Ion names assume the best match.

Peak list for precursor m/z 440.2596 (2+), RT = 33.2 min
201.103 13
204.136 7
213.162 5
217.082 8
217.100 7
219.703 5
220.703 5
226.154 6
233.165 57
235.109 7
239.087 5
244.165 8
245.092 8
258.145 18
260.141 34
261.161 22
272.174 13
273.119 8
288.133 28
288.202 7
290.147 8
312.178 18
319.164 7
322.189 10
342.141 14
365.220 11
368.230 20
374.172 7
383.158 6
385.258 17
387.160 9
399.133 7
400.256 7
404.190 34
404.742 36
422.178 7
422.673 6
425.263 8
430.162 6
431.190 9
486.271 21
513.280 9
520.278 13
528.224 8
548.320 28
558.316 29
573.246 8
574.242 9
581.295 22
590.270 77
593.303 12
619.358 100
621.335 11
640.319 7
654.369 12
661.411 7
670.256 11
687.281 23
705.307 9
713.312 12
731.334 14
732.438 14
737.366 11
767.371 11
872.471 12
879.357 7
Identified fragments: 288.202 y2 | 385.258 y3 | 548.320 y4 | 619.358 y5 | 732.438 y6 | 261.161 b2 | 368.230 y3-NH3 | 233.165 a2
Peptide: FLAYPLR
Estimated confidence: 0.98
Modifications: none
Chemical formula: C44H66N10O9
Monoisotopic mass: 878.5014 Da
Mass error: +3.7 ppm
Explained intensity: 26%
Backbone bonds with an ion: 5 of 6
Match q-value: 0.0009
Source protein: Uncharacterized protein LOC113509838 (LOC113509838, A0A6J1W8G3)
Location: 68-74
Residues whose order the peaks leave open: L6-R7

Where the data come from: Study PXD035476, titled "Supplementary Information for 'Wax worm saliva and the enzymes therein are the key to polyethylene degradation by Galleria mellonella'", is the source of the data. Species: Galleria mellonella. Experimental condition: material: saliva; time: larva; medium: beeswax. Protease used: trypsin. Acquired on Q Exactive HF.